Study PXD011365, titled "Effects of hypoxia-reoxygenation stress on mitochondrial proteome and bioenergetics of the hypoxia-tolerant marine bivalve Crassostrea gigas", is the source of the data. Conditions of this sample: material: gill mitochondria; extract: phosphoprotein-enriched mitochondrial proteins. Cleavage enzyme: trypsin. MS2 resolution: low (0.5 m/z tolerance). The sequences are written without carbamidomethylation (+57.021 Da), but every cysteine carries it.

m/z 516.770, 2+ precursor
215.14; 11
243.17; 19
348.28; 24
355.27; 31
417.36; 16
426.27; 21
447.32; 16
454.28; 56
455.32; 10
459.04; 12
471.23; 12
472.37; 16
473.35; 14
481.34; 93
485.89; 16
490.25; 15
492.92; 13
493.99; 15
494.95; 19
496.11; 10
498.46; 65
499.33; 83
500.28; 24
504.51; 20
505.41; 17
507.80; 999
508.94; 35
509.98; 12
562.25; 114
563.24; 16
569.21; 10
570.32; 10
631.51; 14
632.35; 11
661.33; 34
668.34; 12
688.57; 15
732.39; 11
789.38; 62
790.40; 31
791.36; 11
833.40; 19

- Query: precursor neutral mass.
  Using (m/z − 1.00728) × 2, the mass is 1031.525 Da.

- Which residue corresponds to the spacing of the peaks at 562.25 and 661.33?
  Subtraction gives 99.08, which matches the residue mass of valine (V) (99.07).

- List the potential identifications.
  1. QATAVDVSNK (99%)

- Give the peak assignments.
  y3: 348.28
b4-NH3: 355.27
b5-NH3: 454.28
b5-NH3 13C: 455.32
precursor-H2O(2+): 507.80
y5: 562.25
y5 13C: 563.24
y6: 661.33

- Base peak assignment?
  Assignment for m/z 507.80: precursor-H2O(2+), i.e. the whole peptide after loss of water.